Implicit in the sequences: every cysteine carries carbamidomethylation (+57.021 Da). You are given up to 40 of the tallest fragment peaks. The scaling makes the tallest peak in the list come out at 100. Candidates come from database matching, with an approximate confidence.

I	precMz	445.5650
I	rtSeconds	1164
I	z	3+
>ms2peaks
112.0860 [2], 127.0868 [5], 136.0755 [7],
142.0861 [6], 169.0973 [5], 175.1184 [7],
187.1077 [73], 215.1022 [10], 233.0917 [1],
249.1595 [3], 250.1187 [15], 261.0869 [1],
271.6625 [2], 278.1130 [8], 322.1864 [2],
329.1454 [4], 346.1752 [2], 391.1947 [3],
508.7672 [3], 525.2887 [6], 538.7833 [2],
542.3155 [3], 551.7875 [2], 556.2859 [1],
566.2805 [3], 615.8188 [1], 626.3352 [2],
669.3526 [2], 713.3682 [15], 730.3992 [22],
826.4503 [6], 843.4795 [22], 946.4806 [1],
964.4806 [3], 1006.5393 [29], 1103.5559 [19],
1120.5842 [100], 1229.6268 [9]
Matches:
1) DVNYISTPNRR (99%)
Mods: none
Elemental formula: C56H91N19O19
Monoisotopic mass: 1333.6739 Da
Error: -0.5 ppm
Matched intensity: 88%
Order not fixed by the main ion series: D1-V2, P8-R10
Ion assignments:
| m/z | ion |
|---|---|
| 1120.5842 | y9+ |
| 187.1077 | a2+ |
| 1006.5393 | y8+ |
| 730.3992 | y6+ |
| 843.4795 | y7+ |
| 1103.5559 | y9-NH3+ |
| 713.3682 | y6-NH3+ |
| 250.1187 | internal NY-CO |
| 215.1022 | b2+ |
| 278.1130 | internal NY |
| 136.0755 | Y immonium |
| 175.1184 | y1+ |
| 826.4503 | y7-NH3+ |
| 525.2887 | y4-NH3+ |
| 329.1454 | b3+ |
| 542.3155 | y4+ |
| 391.1947 | internal NYI |
| 626.3352 | y5-NH3+ |
| 112.0860 | R-NH3 immonium |
| 322.1864 | y5++ |
| 271.6625 | y4++ |
| 551.7875 | y9-H2O++ |

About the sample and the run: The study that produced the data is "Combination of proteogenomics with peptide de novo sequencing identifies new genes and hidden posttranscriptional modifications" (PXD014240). Sample source (organism): Sordaria macrospora. Recorded for this sample: strain: R19027 (wild type); genotype: wild type; genome: PRJNA391581; material: mycelium; time: 7 days; medium: BMM liquid medium; method: trypsin digestion, pH 8. The digestion used trypsin.